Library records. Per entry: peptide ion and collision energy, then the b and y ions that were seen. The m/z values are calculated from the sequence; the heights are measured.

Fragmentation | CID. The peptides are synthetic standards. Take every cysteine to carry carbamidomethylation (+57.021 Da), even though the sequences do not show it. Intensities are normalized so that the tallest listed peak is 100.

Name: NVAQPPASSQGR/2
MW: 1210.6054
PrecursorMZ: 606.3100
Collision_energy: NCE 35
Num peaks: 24
175.119 1 y(1)
214.119 15 b(2)
232.140 1 y(2)
285.156 16 b(3)
303.154 1 y(6)(2+)
351.680 1 y(7)(2+)
360.199 1 y(3)
400.206 9 y(8)(2+)
413.214 25 b(4)
447.231 1 y(4)
464.236 3 y(9)(2+)
499.754 8 y(10)(2+)
510.267 1 b(5)
534.263 2 y(5)
549.289 1 y(11)(2+)
678.357 1 b(7)
702.353 3 y(7)
765.389 1 b(8)
799.406 100 y(8)
852.421 1 b(9)
927.464 9 y(9)
980.480 1 b(10)
998.501 9 y(10)
1037.501 1 b(11)

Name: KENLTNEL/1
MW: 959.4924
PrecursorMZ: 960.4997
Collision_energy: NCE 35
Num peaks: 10
372.188 4 b(3)
375.187 2 y(3)
476.235 4 y(4)
485.272 18 b(4)
586.320 26 b(5)
589.319 5 y(5)
700.362 25 b(6)
703.362 10 y(6)
829.405 100 b(7)
832.405 7 y(7)

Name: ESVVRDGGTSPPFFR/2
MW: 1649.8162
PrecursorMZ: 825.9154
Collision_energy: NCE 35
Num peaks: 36
316.150 2 b(3)
322.187 3 y(2)
372.188 1 b(7)(2+)
415.219 1 b(4)
426.224 1 y(7)(2+)
451.222 1 b(9)(2+)
469.256 1 y(3)
483.246 1 y(9)(2+)
543.265 2 b(11)(2+)
566.309 5 y(4)
571.320 13 b(5)
591.791 1 b(12)(2+)
618.810 2 y(11)(2+)
663.361 40 y(5)
665.325 6 b(13)(2+)
668.344 10 y(12)(2+)
686.347 45 b(6)
717.878 12 y(13)(2+)
743.368 2 b(7)
750.393 10 y(6)
761.394 100 y(14)(2+)
800.390 6 b(8)
851.441 4 y(7)
901.437 4 b(9)
908.462 6 y(8)
965.484 64 y(9)
988.469 27 b(10)
1080.511 28 y(10)
1085.522 2 b(11)
1182.575 2 b(12)
1236.612 1 y(11)
1329.643 6 b(13)
1335.680 1 y(12)
1434.749 1 y(13)
1476.712 9 b(14)
1521.781 1 y(14)

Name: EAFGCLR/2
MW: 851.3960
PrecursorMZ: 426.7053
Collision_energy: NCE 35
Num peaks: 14
175.119 20 y(1)
201.087 5 b(2)
253.131 1 y(4)(2+)
288.203 40 y(2)
326.665 100 y(5)(2+)
348.155 3 b(3)
362.184 2 y(6)(2+)
405.177 3 b(4)
448.234 18 y(3)
505.255 55 y(4)
565.208 8 b(5)
652.324 18 y(5)
678.292 9 b(6)
723.361 1 y(6)

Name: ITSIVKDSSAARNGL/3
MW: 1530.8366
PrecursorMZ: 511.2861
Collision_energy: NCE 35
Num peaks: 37
189.123 1 y(2)
215.139 18 b(2)
230.137 1 y(4)(2+)
265.656 1 y(5)(2+)
301.174 4 y(6)(2+)
302.171 3 b(3)
303.166 1 y(3)
321.713 1 b(6)(2+)
344.690 3 y(7)(2+)
379.226 2 b(7)(2+)
388.206 3 y(8)(2+)
415.255 2 b(4)
445.720 8 y(9)(2+)
459.267 5 y(4)
466.258 4 b(9)(2+)
501.777 30 b(10)(2+)
514.324 1 b(5)
530.305 11 y(5)
537.295 1 b(11)(2+)
559.302 16 y(11)(2+)
601.342 8 y(6)
615.346 17 b(12)(2+)
615.844 17 y(12)(2+)
642.419 7 b(6)
659.360 100 y(13)(2+)
672.367 12 b(13)(2+)
688.374 2 y(7)
700.878 66 b(14)(2+)
709.884 30 y(14)(2+)
757.445 4 b(7)
775.406 3 y(8)
844.477 1 b(8)
890.433 3 y(9)
931.509 2 b(9)
1002.547 1 b(10)
1018.528 1 y(10)
1073.584 1 b(11)

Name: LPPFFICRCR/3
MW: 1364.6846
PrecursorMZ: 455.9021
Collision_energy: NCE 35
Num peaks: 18
168.078 1 y(2)(2+)
175.119 1 y(1)
211.144 9 b(2)
246.129 1 y(3)(2+)
308.197 1 b(3)
326.144 1 y(4)(2+)
335.150 1 y(2)
382.686 1 y(5)(2+)
456.221 1 y(6)(2+)
491.251 1 y(3)
529.755 1 y(7)(2+)
578.281 100 y(8)(2+)
596.294 1 b(9)(2+)
602.334 1 b(5)
626.808 8 y(9)(2+)
651.281 1 y(4)
764.365 1 y(5)
875.448 1 b(7)

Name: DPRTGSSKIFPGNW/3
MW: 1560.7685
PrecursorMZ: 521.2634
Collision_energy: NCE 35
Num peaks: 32
185.098 1 b(3)(2+)
205.097 10 y(1)
213.087 1 b(2)
264.132 1 b(5)(2+)
307.648 1 b(6)(2+)
319.140 2 y(2)
351.164 1 b(7)(2+)
369.188 1 b(3)
376.162 1 y(3)
415.212 2 b(8)(2+)
431.235 1 y(7)(2+)
470.236 1 b(4)
471.754 14 b(9)(2+)
473.214 26 y(4)
527.257 1 b(5)
545.288 51 b(10)(2+)
593.814 4 b(11)(2+)
597.301 1 y(11)(2+)
614.289 1 b(6)
620.283 3 y(5)
622.325 24 b(12)(2+)
675.352 1 y(12)(2+)
679.347 100 b(13)(2+)
701.321 1 b(7)
733.367 1 y(6)
829.416 1 b(8)
861.462 1 y(7)
942.500 1 b(9)
948.494 1 y(8)
1035.526 1 y(9)
1089.569 1 b(10)
1186.621 1 b(11)

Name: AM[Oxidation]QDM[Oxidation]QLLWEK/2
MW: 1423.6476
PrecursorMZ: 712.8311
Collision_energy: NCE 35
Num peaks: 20
219.080 4 b(2)
276.155 18 y(2)
347.138 3 b(3)
462.165 100 b(4)
462.235 100 y(3)
482.252 1 y(7)(2+)
575.319 43 y(4)
603.795 32 y(9)(2+)
609.201 6 b(5)
677.312 15 y(10)(2+)
688.403 16 y(5)
737.259 7 b(6)
816.461 10 y(6)
850.343 24 b(7)
963.427 86 b(8)
963.497 86 y(7)
1078.524 20 y(8)
1149.507 41 b(9)
1206.582 53 y(9)
1278.549 19 b(10)

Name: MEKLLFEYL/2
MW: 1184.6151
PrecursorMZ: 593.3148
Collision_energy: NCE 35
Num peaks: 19
261.090 15 b(2)
295.165 66 y(2)
381.715 1 b(6)(2+)
389.185 9 b(3)
424.208 14 y(3)
446.236 4 b(7)(2+)
463.273 2 y(7)(2+)
502.269 21 b(4)
527.768 82 b(8)(2+)
527.795 82 y(8)(2+)
571.276 77 y(4)
615.353 100 b(5)
684.360 10 y(5)
762.422 54 b(6)
797.444 13 y(6)
891.464 86 b(7)
925.539 39 y(7)
1054.528 42 b(8)
1054.582 42 y(8)

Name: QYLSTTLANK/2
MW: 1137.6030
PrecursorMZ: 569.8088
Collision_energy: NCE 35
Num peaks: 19
261.156 28 y(2)
292.129 26 b(2)
324.190 3 y(6)(2+)
332.193 51 y(3)
367.706 4 y(7)(2+)
405.213 25 b(3)
424.248 54 y(8)(2+)
445.277 27 y(4)
492.245 5 b(4)
546.325 79 y(5)
593.293 13 b(5)
647.372 63 y(6)
694.341 2 b(6)
734.404 100 y(7)
807.425 4 b(7)
847.488 56 y(8)
878.462 9 b(8)
992.505 5 b(9)
1010.552 7 y(9)

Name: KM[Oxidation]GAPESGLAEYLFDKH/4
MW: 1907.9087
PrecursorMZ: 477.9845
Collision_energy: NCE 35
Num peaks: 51
133.738 1 y(3)(3+)
142.589 1 y(2)(2+)
156.077 5 y(1)
167.083 1 b(3)(2+)
182.761 1 y(4)(3+)
200.103 1 y(3)(2+)
202.602 3 b(4)(2+)
251.128 17 b(5)(2+)
273.637 6 y(4)(2+)
274.810 1 y(6)(3+)
276.138 5 b(2)
284.172 7 y(2)
315.649 44 b(6)(2+)
330.179 3 y(5)(2+)
333.159 3 b(3)
341.503 4 y(8)(3+)
359.165 27 b(7)(2+)
379.198 23 y(9)(3+)
387.676 7 b(8)(2+)
398.205 6 y(10)(3+)
399.199 5 y(3)
404.196 68 b(4)
411.711 14 y(6)(2+)
427.215 67 y(11)(3+)
444.218 24 b(9)(2+)
476.232 1 y(7)(2+)
501.249 2 b(5)
502.581 30 y(13)(3+)
511.751 100 y(8)(2+)
526.260 3 y(14)(3+)
544.258 1 b(11)(2+)
545.267 1 y(15)(3+)
546.267 14 y(4)
568.293 40 y(9)(2+)
594.279 2 y(16)(3+)
596.803 41 y(10)(2+)
625.790 1 b(12)(2+)
630.292 22 b(6)
640.320 81 y(11)(2+)
659.351 3 y(5)
682.332 1 b(13)(2+)
704.841 8 y(12)(2+)
717.324 2 b(7)
753.367 2 y(13)(2+)
774.345 3 b(8)
813.379 1 b(15)(2+)
817.396 1 y(15)(2+)
822.414 1 y(6)
887.429 1 b(9)
951.457 1 y(7)
1022.494 1 y(8)

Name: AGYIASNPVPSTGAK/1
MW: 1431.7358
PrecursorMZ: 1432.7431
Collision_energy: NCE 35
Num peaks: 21
405.213 1 b(4)
463.251 2 y(5)
476.250 2 b(5)
560.304 100 y(6)
563.282 1 b(6)
659.372 5 y(7)
677.325 4 b(7)
756.425 80 y(8)
774.378 2 b(8)
870.468 18 y(9)
873.446 17 b(9)
957.500 24 y(10)
970.499 1 b(10)
1028.537 25 y(11)
1057.531 3 b(11)
1141.621 12 y(12)
1158.579 3 b(12)
1215.600 2 b(13)
1286.638 9 b(14)
1304.684 10 y(13)
1361.706 2 y(14)

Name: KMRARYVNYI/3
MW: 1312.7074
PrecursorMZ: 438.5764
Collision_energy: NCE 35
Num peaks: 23
132.102 4 y(1)
244.144 1 b(4)(2+)
260.143 1 b(2)
295.165 4 y(2)
322.195 1 b(5)(2+)
409.208 2 y(3)
414.224 4 y(6)(2+)
416.244 3 b(3)
453.261 1 b(7)(2+)
487.281 1 b(4)
508.277 1 y(4)
510.282 22 b(8)(2+)
527.793 1 y(8)(2+)
591.814 100 b(9)(2+)
593.313 32 y(9)(2+)
643.382 1 b(5)
671.340 1 y(5)
806.445 1 b(6)
827.441 1 y(6)
898.478 1 y(7)
905.514 1 b(7)
1019.557 1 b(8)
1054.579 1 y(8)

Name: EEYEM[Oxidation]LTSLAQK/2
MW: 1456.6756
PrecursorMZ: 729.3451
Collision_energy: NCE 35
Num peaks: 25
259.092 4 b(2)
275.171 11 y(2)
346.208 50 y(3)
380.732 1 y(7)(2+)
422.156 4 b(3)
454.250 1 y(8)(2+)
459.293 30 y(4)
518.771 8 y(9)(2+)
546.325 100 y(5)
551.198 5 b(4)
600.302 50 y(10)(2+)
647.372 90 y(6)
664.824 2 y(11)(2+)
698.234 13 b(5)
760.456 48 y(7)
811.318 14 b(6)
907.492 42 y(8)
912.366 21 b(7)
999.398 5 b(8)
1036.534 19 y(9)
1112.482 13 b(9)
1183.519 9 b(10)
1199.598 18 y(10)
1311.577 12 b(11)
1328.640 1 y(11)